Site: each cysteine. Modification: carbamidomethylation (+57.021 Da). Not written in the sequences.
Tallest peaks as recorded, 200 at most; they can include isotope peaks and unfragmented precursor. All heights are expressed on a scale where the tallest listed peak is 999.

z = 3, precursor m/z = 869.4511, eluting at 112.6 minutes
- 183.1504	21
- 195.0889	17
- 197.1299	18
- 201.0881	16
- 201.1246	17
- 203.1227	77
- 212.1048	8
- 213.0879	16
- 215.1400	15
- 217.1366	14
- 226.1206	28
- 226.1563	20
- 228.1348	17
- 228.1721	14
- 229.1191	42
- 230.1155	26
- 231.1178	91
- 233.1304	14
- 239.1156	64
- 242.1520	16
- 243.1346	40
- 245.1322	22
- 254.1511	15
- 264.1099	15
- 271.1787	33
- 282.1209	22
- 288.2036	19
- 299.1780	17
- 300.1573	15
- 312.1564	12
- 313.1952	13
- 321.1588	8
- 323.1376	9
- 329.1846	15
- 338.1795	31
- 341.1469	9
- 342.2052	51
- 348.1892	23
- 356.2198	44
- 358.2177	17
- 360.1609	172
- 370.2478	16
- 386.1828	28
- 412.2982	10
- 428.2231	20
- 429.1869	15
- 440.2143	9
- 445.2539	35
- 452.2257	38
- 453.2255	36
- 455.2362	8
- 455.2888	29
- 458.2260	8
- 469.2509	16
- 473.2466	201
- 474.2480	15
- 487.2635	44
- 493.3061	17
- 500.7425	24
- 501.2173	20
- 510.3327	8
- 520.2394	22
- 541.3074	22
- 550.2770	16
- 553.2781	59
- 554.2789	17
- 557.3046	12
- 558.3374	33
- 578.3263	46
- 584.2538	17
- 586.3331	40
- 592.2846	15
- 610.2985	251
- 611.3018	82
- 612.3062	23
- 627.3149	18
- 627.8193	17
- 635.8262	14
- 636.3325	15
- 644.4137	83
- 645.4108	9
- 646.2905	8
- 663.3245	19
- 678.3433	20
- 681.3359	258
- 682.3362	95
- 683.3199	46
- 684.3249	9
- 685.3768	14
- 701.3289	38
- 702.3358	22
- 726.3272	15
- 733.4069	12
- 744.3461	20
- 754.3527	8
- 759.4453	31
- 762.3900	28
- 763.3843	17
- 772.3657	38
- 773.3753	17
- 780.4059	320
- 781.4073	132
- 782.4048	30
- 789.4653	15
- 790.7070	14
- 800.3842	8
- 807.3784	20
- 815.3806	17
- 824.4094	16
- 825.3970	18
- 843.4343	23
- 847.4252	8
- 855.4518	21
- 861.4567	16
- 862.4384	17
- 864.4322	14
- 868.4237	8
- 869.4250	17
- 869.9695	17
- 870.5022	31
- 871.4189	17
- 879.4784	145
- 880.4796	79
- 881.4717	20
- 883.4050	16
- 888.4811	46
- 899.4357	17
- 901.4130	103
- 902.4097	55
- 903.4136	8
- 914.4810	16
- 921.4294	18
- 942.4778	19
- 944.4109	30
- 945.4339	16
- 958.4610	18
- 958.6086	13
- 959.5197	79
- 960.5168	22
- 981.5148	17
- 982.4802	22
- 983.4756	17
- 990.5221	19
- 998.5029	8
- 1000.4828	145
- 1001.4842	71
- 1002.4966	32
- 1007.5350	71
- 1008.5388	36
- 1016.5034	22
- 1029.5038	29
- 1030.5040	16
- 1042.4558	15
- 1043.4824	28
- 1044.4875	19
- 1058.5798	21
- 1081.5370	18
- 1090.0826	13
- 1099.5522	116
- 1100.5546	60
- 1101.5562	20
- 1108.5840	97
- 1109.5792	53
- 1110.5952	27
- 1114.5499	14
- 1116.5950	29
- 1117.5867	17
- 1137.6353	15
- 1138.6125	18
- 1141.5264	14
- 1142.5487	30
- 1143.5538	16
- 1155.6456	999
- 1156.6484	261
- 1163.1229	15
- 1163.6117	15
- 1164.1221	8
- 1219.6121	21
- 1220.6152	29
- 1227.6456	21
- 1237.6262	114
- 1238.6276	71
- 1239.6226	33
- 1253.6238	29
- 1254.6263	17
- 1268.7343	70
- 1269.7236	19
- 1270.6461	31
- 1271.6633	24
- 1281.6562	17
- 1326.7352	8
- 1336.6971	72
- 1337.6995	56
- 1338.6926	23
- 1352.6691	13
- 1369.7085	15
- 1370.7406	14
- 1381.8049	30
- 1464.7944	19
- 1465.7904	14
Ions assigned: none
Assignment: no reliable match
Observed mass: 2605.331 Da

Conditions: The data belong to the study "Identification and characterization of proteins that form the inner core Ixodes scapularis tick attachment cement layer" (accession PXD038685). Species listed for the study: Ixodes scapularis and Oryctolagus cuniculus. The study identifies proteins forming the inner core layer of Ixodes scapularis attachment cement, aiming to find targets whose disruption would prevent tick feeding. Cement was isolated by laser-capture microdissection from cryosections of rabbit skin biopsies at sites where adult female ticks had been attached for 6 h or 24 h, and proteins were identified by LC-MS/MS, with unfed tick mouthparts used for comparison. Recorded for this sample: extract: urea protein extract, trypsin digest. Digestion was done with trypsin. Measurements were performed with Q Exactive HF as the instrument.